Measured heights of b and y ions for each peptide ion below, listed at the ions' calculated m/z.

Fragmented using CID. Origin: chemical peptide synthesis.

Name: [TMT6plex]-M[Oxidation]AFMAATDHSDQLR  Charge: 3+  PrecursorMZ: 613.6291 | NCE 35
[378.193, 1.00] (y6^2);[416.262, 0.80] (y3);[712.313, 0.80] (b11^2);[531.289, 0.60] (y4);[595.311, 0.60] (b3);
[726.352, 0.60] (b4);[755.379, 0.60] (y6);[797.389, 0.60] (b5);[486.231, 0.40] (y8^2);[618.321, 0.40] (y5);
[832.884, 0.40] (b13^2);[870.406, 0.40] (y7);[971.454, 0.40] (y8);[1084.500, 0.40] (b8);[377.206, 0.20] (b1);
[521.749, 0.20] (y9^2);[557.268, 0.20] (y10^2);[654.799, 0.20] (b10^2);[776.342, 0.20] (b12^2);[868.426, 0.20] (b6)

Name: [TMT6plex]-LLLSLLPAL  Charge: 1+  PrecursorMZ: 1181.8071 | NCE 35
[882.623, 1.00] (b6);[769.539, 0.27] (b5);[1050.712, 0.21] (b8);[656.454, 0.07] (b4);[569.422, 0.03] (b3);
[456.338, 0.02] (b2);[979.675, 0.02] (b7)

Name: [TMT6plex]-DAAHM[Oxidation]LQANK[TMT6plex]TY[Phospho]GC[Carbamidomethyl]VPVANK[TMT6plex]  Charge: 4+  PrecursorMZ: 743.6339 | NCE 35
[1108.026, 1.00] (b15^2);[757.477, 0.94] (y5);[705.997, 0.84] (b14^3);[709.341, 0.66] (y10^2);[561.356, 0.49] (y3);
[379.242, 0.40] (y5^2);[804.393, 0.33] (b17^3);[734.390, 0.22] (y15^3);[490.319, 0.20] (y2);[633.646, 0.20] (b12^3);
[828.451, 0.19] (b11^2);[696.695, 0.15] (y14^3);[506.758, 0.13] (b7^2);[829.088, 0.13] (y17^3);[552.636, 0.12] (b11^3);
[1058.491, 0.12] (b14^2);[542.276, 0.11] (b8^2);[652.653, 0.11] (b13^3);[660.424, 0.11] (y4);[386.186, 0.10] (b5^2);
[980.510, 0.10] (y13^2);[376.276, 0.09] (y1);[442.729, 0.09] (b6^2);[876.446, 0.09] (y19^3);[771.366, 0.08] (b5);
[777.927, 0.08] (b10^2);[866.087, 0.08] (b19^3);[944.991, 0.08] (y12^2);[624.330, 0.07] (b4);[783.402, 0.07] (y16^3);
[887.970, 0.07] (y11^2);[428.776, 0.06] (y6^2);[518.954, 0.06] (b10^3);[599.298, 0.06] (b9^2);[658.817, 0.06] (y9^2);
[884.450, 0.06] (b6);[856.545, 0.05] (y6);[487.271, 0.04] (b3);[1012.508, 0.04] (b7);[1073.598, 0.04] (y8);
[312.669, 0.03] (b4^2);[345.197, 0.03] (b1);[537.302, 0.03] (y8^2);[592.316, 0.03] (y11^3);[654.009, 0.03] (y13^3);
[949.965, 0.03] (b12^2);[978.476, 0.03] (b13^2);[1044.539, 0.03] (y14^2);[1101.081, 0.03] (y15^2);[630.330, 0.02] (y12^3);
[1314.166, 0.02] (y19^2);[330.716, 0.01] (y4^2);[416.234, 0.01] (b2);[1016.576, 0.01] (y7);[1174.599, 0.01] (y16^2);
[1206.086, 0.01] (b17^2)

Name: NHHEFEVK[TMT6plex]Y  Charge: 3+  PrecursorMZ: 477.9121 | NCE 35
[447.199, 1.00] (b7^2);[539.339, 0.74] (y2);[397.664, 0.56] (b6^2);[625.828, 0.41] (b8^2);[638.407, 0.30] (y3);
[333.143, 0.22] (b5^2);[457.763, 0.22] (y5^2);[794.322, 0.19] (b6);[319.707, 0.15] (y3^2);[182.081, 0.11] (y1);
[384.229, 0.11] (y4^2);[389.168, 0.11] (b3);[518.211, 0.07] (b4);[767.450, 0.07] (y4);[590.814, 0.04] (y7^2);
[665.279, 0.04] (b5)

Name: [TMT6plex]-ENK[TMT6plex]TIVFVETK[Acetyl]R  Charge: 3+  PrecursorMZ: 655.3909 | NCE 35
[522.826, 1.00] (b5^2);[572.361, 0.96] (b6^2);[759.950, 0.73] (b9^2);[466.284, 0.51] (b4^2);[821.452, 0.50] (y6);
[920.520, 0.48] (y7);[645.895, 0.47] (b7^2);[695.429, 0.37] (b8^2);[895.527, 0.35] (b11^2);[803.480, 0.32] (y11^2);
[446.272, 0.24] (y3);[810.474, 0.20] (b10^2);[575.315, 0.19] (y4);[674.383, 0.18] (y5);[746.458, 0.14] (y10^2);
[415.760, 0.13] (b3^2);[359.213, 0.11] (b1);[1033.604, 0.09] (y8);[473.256, 0.08] (b2);[1134.652, 0.07] (y9);
[345.224, 0.06] (y2);[1044.645, 0.04] (b5);[1143.714, 0.03] (b6);[411.229, 0.02] (y6^2);[460.764, 0.02] (y7^2);
[517.306, 0.02] (y8^2);[567.830, 0.02] (y9^2);[931.561, 0.02] (b4);[1290.782, 0.02] (b7);[830.514, 0.01] (b3);
[1389.851, 0.01] (b8);[1619.941, 0.01] (b10)

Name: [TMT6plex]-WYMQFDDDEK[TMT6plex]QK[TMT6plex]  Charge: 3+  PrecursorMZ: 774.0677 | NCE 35
[495.821, 1.00] (y4^2);[553.335, 0.64] (y5^2);[741.896, 0.59] (y8^2);[610.848, 0.58] (y6^2);[1100.507, 0.46] (b6);
[1330.561, 0.34] (b8);[376.276, 0.32] (y1);[952.977, 0.32] (y11^2);[1215.534, 0.30] (b7);[871.445, 0.28] (y10^2);
[431.300, 0.27] (y3^2);[416.250, 0.18] (b1);[972.964, 0.18] (b11^2);[579.313, 0.15] (b2);[668.361, 0.14] (y7^2);
[710.353, 0.14] (b3);[504.334, 0.11] (y2);[838.412, 0.11] (b4);[908.934, 0.11] (b10^2);[805.925, 0.07] (y9^2);
[985.480, 0.07] (b5);[990.635, 0.07] (y4);[1459.604, 0.05] (b9);[861.592, 0.04] (y3);[1105.662, 0.04] (y5);
[1220.689, 0.04] (y6);[1335.716, 0.03] (y7)

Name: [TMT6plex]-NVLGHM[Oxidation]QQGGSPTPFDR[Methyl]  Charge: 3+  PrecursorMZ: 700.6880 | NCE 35
[898.951, 1.00] (b15^2);[746.383, 0.36] (y6);[947.458, 0.34] (y9);[675.809, 0.31] (y12^2);[577.303, 0.28] (b8^2);
[677.840, 0.23] (b11^2);[956.465, 0.22] (b16^2);[513.274, 0.20] (b7^2);[750.446, 0.20] (b5);[449.244, 0.16] (b6^2);
[375.727, 0.14] (b5^2);[890.437, 0.14] (y8);[605.814, 0.11] (b9^2);[613.387, 0.11] (b4);[548.283, 0.09] (y4);
[634.324, 0.09] (b10^2);[556.366, 0.08] (b3);[833.415, 0.08] (y7);[1075.517, 0.08] (y10);[417.211, 0.06] (y7^2);
[649.330, 0.05] (y5);[744.338, 0.05] (y13^2);[897.481, 0.05] (b6);[1203.575, 0.05] (y11);[602.291, 0.04] (y11^2);
[776.891, 0.04] (b13^2);[443.282, 0.03] (b2);[726.367, 0.02] (b12^2);[772.849, 0.02] (y14^2);[829.391, 0.02] (y15^2);
[878.925, 0.02] (y16^2);[344.213, 0.01] (b1);[451.230, 0.01] (y3);[538.262, 0.01] (y10^2);[825.417, 0.01] (b14^2)